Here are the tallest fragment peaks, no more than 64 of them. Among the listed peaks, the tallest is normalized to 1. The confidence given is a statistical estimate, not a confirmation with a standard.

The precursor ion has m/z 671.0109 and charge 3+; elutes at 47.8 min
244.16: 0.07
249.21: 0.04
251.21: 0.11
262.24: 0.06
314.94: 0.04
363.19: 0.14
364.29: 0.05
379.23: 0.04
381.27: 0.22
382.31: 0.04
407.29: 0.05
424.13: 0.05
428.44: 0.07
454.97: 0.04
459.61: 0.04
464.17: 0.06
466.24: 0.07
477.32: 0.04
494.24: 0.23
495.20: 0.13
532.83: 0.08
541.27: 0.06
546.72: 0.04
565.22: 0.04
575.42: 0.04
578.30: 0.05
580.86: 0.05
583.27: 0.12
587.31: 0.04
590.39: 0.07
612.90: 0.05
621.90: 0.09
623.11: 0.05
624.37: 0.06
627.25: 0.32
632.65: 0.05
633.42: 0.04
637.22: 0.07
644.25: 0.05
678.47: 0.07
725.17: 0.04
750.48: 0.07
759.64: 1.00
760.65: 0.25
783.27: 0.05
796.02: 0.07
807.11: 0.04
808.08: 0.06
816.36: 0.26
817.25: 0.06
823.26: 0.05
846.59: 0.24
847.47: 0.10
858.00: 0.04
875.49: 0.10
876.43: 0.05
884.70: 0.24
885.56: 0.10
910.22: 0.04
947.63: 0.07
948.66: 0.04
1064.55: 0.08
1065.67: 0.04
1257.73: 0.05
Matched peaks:
- 262.24: y_2
- 363.19: b_3-H2O
- 381.27: b_3
- 382.31: b_3 isotope
- 464.17: y_4
- 494.24: b_4
- 565.22: y_5
- 583.27: b_10²⁺
- 678.47: y_6
- 759.64: y_14²⁺
- 816.36: y_15²⁺
- 846.59: y_8
- 847.47: y_8 isotope
- 875.49: b_16²⁺ or y_16-H2O²⁺
- 884.70: y_16²⁺
- 947.63: y_9
- 1064.55: b_9
- 1065.67: b_9 isotope
Best hit: DQHLPGRFLTPAITSDDK - 0.99
Modifications: none | Monoisotopic mass: 2010.0171 Da | Precursor error: -3.1 ppm | Matched intensity: 51% | Bonds covered: 9 of 17 | Observed mass: 2010.011 Da | Order taken from the database: D1-Q2, P5-L9, P11-A12, S15-D16, D17-K18

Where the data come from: The sample was obtained from Sus scrofa domesticus. Experimental condition: strain: Pietrain; material: ejaculated spermatozoa; health: mature fertile; fraction: gel band 18; extract: SDS extraction, SDS-PAGE in-gel tryptic digest. The protease used was trypsin. The instrument was LTQ Orbitrap Velos, and the fragmentation method was CID. MS2 resolution: low (0.5 m/z tolerance).